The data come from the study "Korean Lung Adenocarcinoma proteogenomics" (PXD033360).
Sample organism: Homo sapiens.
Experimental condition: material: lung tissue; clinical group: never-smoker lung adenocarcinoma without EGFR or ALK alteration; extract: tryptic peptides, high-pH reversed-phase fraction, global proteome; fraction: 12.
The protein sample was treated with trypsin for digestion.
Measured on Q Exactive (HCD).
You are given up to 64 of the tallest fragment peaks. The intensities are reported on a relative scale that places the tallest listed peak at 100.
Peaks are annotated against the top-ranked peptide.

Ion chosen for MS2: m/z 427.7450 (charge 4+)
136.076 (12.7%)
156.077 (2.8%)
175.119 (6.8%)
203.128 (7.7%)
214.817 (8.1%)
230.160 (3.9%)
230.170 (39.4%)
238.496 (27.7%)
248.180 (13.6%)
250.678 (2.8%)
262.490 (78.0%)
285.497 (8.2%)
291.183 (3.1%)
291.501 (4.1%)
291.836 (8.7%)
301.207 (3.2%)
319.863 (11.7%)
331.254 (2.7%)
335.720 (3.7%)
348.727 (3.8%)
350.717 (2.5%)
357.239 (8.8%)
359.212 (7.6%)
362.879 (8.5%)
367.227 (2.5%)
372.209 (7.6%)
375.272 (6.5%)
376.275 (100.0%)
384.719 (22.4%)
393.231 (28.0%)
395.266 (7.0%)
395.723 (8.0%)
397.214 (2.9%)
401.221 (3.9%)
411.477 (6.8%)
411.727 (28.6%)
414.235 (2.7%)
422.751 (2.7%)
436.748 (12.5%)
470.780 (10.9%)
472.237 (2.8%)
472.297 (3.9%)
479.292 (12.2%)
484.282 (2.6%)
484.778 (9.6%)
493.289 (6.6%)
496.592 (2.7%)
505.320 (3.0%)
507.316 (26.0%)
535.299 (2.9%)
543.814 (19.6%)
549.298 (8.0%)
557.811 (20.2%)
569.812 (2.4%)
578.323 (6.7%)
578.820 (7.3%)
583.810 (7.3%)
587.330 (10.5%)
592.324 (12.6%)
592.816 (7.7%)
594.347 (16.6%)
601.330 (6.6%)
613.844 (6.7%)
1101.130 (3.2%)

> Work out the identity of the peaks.
376.275: y1+ +K[TMT6plex]
507.316: y2+ +M
594.347: y3+ +S
335.720: b3++ +[TMT6plex]-RRQ
393.231: b4++ +D
262.490: b4+++
436.748: b5++ +S
291.501: b5+++
493.289: b6++ +L
557.811: b7++ +E
372.209: b7+++
601.330: b8++ +S
401.221: b8+++
384.719: b4-NH3++
484.282: b6-H2O++
484.778: b6-NH3++
549.298: b7-NH3++
592.324: b8-H2O++
592.816: b8-NH3++
230.170: cleaved tag

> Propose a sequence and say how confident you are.
[TMT6plex]-RRQDSLESMK[TMT6plex] - very strong, 99%

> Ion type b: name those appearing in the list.
b3, b4, b5, b6, b7 and b8.